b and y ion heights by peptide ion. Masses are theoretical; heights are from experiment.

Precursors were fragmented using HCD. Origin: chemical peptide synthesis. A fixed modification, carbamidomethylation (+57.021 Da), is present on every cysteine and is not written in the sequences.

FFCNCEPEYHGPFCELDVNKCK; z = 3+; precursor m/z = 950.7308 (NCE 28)
295.1441 39 b2
307.1435 32 y2
455.1747 38 b3
549.2814 15 y4
648.3497 20 y5
733.8420 14 y12 2+
763.3767 17 y6
802.3714 19 y13 2+
876.4608 12 y7
883.9031 28 y14 2+
996.9507 100 y16 2+
1061.4720 20 y17 2+
1141.4874 37 y18 2+
1198.5088 52 y19 2+
1278.5242 44 y20 2+
1409.6552 15 y11

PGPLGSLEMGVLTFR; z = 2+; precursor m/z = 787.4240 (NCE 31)
155.0815 26 b2
175.1190 18 y1
252.1343 15 b3
365.2183 20 b4
422.2398 7 b5
423.2350 7 y3
536.3191 6 y4
692.4090 26 y6
710.3868 70 y13 2+
738.8976 17 y14 2+
823.4495 39 y7
952.4921 45 y8
1065.5762 30 y9
1152.6082 38 y10
1209.6296 100 y11
1322.7137 13 y12
1476.7880 6 y14

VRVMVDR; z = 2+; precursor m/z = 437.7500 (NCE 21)
175.1190 90 y1
256.1768 9 b2
290.1459 2 y2
355.2452 2 b3
388.2158 3 y6 2+
389.2143 3 y3
486.2857 3 b4
520.2548 7 y4
585.3541 9 b5
619.3232 22 y5
700.3810 100 b6

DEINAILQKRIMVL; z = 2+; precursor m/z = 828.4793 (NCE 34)
132.1019 15 y1
231.1703 9 y2
245.0768 100 b2
358.1609 24 b3
472.2038 24 b4
543.2409 57 b5
591.3355 14 b10 2+
592.8810 13 y10 2+
631.3960 20 y5
649.9025 25 y11 2+
656.3250 9 b6
706.4445 11 y12 2+
713.3978 7 b12 2+
759.4910 24 y6
887.5495 46 y7
1000.6336 87 y8
1113.7177 44 y9
1184.7548 27 y10
1298.7977 33 y11

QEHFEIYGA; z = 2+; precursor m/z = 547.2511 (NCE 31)
147.0764 100 y2
310.1397 29 y3
395.1674 27 b3
671.2784 90 b5
784.3624 94 b6
947.4258 19 b7

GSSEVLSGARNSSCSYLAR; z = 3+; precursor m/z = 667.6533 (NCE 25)
145.0608 4 b2
175.1190 1 y1
232.0928 5 b3
246.1561 1 y2
359.2401 1 y3
361.1354 12 b4
385.1867 1 y6 2+
460.2038 13 b5
472.7434 1 b10 2+
522.3035 1 y4
529.2402 1 y9 2+
573.2809 7 b12 2+
573.2878 7 b6
607.2908 3 y10 2+
609.3355 3 y5
642.8093 4 y11 2+
660.3199 3 b7
671.3201 36 y12 2+
714.8361 77 y13 2+
769.3661 3 y6
771.3781 100 y14 2+
820.9123 41 y15 2+
856.3982 2 y7
885.4336 12 y16 2+
928.9496 8 y17 2+
1057.4731 1 y9

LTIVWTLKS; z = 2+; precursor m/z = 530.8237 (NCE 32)
106.0499 6 y1
215.1390 80 b2
234.1448 36 y2
328.2231 12 b3
347.2289 20 y3
427.2915 11 b4
448.2766 34 y4
613.3708 9 b5
634.3559 100 y5
714.4185 5 b6
733.4243 82 y6
846.5084 88 y7
947.5560 46 y8

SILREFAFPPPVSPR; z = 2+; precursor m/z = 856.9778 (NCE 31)
175.1190 30 y1
201.1234 35 b2
272.1717 26 y2
470.3085 13 b4
599.3511 11 b5
749.4304 100 y7
964.5251 62 b8
967.5359 12 y9
1114.6044 26 y10
1243.6470 13 y11
1441.7838 13 b13

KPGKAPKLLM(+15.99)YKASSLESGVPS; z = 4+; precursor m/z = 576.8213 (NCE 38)
106.0499 2 y1
203.1026 100 y2
226.1550 7 b2
283.1765 4 b3
302.1711 1 y3
359.1925 2 y4
410.7738 1 b8 2+
411.2714 2 b4
467.3158 2 b9 2+
482.3085 3 b5
510.6339 1 b14 3+
540.8336 1 b10 2+
579.3613 1 b6
620.3535 1 b17 3+
622.3652 2 b11 2+
649.3642 1 b18 3+
668.3713 2 b19 3+
686.4127 2 b12 2+
701.3941 1 b20 3+
707.4563 1 b7
721.9312 1 b13 2+
765.4473 2 b14 2+
808.9633 2 b15 2+
820.5403 1 b8
865.5053 2 b16 2+
930.0266 1 b17 2+
933.6244 1 b9
1002.0533 1 b19 2+
1080.6598 1 b10
1243.7231 1 b11

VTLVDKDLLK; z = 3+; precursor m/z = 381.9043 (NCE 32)
147.1128 31 y1
187.1441 100 y3 2+
201.1234 12 b2
260.1969 9 y2
314.2074 1 b3
366.2185 5 y6 2+
373.2809 10 y3
415.7527 10 y7 2+
472.2948 3 y8 2+
488.3079 13 y4
522.8186 3 y9 2+
616.4028 17 y5
656.3978 6 b6
731.4298 37 y6
830.4982 37 y7
943.5823 1 y8

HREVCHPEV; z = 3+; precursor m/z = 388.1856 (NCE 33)
118.0863 18 y1
147.5873 4 b2 2+
212.1086 6 b3 2+
247.1288 6 y2
261.6428 10 b4 2+
294.1673 15 b2
341.6581 34 b5 2+
344.1816 23 y3
410.1876 64 b6 2+
423.2099 18 b3
458.7140 3 b7 2+
522.2783 36 b4
682.3090 100 b5
819.3679 22 b6

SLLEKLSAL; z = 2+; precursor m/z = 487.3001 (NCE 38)
132.1019 49 y1
201.1234 100 b2
203.1390 21 y2
290.1711 7 y3
314.2074 12 b3
387.2420 2 y7 2+
403.2551 7 y4
443.2500 8 b4
531.3501 47 y5
571.3450 27 b5
660.3926 39 y6
684.4291 7 b6
771.4611 4 b7
773.4767 25 y7
842.4982 1 b8

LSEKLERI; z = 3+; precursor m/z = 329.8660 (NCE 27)
132.1019 2 y1
201.1234 2 b2
265.6685 1 y4 2+
288.2030 12 y2
329.7159 45 y5 2+
394.2372 8 y6 2+
417.2456 56 y3
428.7480 5 b7 2+
437.7533 83 y7 2+
458.2609 6 b4
530.3297 100 y4
658.4246 65 y5
787.4672 3 y6